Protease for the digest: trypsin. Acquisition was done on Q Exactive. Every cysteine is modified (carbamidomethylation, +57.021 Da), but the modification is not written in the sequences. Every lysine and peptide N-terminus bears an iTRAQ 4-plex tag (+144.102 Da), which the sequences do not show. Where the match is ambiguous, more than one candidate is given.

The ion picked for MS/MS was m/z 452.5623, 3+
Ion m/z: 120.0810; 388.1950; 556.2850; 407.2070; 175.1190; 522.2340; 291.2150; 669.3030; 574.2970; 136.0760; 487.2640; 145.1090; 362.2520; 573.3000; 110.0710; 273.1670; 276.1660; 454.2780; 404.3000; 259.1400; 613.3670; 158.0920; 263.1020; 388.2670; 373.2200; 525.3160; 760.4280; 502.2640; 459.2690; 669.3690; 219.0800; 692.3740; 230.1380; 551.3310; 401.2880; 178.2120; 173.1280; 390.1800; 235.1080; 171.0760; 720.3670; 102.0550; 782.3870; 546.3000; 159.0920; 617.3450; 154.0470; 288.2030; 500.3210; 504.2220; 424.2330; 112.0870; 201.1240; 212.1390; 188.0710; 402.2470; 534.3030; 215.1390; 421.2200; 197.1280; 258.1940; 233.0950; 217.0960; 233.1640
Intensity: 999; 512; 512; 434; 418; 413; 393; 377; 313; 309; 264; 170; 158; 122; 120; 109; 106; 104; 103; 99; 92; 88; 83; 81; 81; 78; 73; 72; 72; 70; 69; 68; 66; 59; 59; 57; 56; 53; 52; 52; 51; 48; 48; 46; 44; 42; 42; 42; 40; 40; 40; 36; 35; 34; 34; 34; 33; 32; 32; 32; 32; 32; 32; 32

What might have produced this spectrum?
{"QDVSIFN[Deamidated]MTR": "99%"}

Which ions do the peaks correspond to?
112.09 = R-17 immonium | 120.08 = F immonium | 145.11 = tag ion | 158.09 = y1-17 | 173.13 = int(SI-28) | 175.12 = y1 | 201.12 = int(SI) | 233.10 = int(MT) | 235.11 = int(FN[Deamidated]-28) | 259.14 = y2-17 | 263.10 = int(FN[Deamidated]) | 273.17 = b1 | 276.17 = y2 | 388.20 = b2 | 390.18 = y3-17 | 407.21 = y3 | 459.27 = a3 | 487.26 = b3 | 504.22 = y4-18 | 522.23 = y4 | 546.30 = a4 | 556.29 = b4-18 | 574.30 = b4 | 669.30 = y5 | 669.37 = b5-18 | 782.39 = y6